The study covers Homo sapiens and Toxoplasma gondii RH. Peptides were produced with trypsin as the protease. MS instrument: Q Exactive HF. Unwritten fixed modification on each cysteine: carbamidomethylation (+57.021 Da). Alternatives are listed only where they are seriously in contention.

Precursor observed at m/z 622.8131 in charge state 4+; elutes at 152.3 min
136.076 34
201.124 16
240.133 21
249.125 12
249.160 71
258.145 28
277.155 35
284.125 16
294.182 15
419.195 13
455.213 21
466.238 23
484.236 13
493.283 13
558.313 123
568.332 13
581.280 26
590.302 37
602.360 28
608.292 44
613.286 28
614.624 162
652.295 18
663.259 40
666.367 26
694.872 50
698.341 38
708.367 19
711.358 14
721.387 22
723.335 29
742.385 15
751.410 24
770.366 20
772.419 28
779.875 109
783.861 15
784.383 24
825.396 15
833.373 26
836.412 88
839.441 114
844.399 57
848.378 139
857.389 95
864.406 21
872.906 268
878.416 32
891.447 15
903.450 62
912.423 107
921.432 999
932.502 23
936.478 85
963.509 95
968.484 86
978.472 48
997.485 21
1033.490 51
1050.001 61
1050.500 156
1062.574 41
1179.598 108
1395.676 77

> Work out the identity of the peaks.
  708.367 y(5)
  936.478 y(7) +VE
  1179.598 y(9) +KD
  590.302 y(9)²⁺
  1395.676 y(11) +TD
  698.341 y(11)²⁺
  779.875 y(12)²⁺ +Y
  844.399 y(13)²⁺ +E
  872.906 y(14)²⁺ +G
  921.432 y(15)²⁺ +P
  614.624 y(15)³⁺
  1050.001 y(18)²⁺ +GSL
  277.155 b(2) +IY
  258.145 y(2)-H2O
  912.423 y(15)-H2O²⁺
  249.160 a(2)
  201.124 SL internal
  284.125 PGE internal
  663.259 PGEYTD internal
  136.076 immonium Y

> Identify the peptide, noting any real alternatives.
IYIGSLPGEYTDKDVEREFEK
Match confidence: 0.99

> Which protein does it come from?
RNA recognition motif-containing protein (BN1205_006980, B6KTZ8, Toxoplasma gondii), residues 17 to 37.

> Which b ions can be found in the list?
b2.

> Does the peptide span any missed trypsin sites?
2 missed: after K13 and R17.

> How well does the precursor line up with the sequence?
Calculated m/z: 622.8115; error: +2.6 ppm.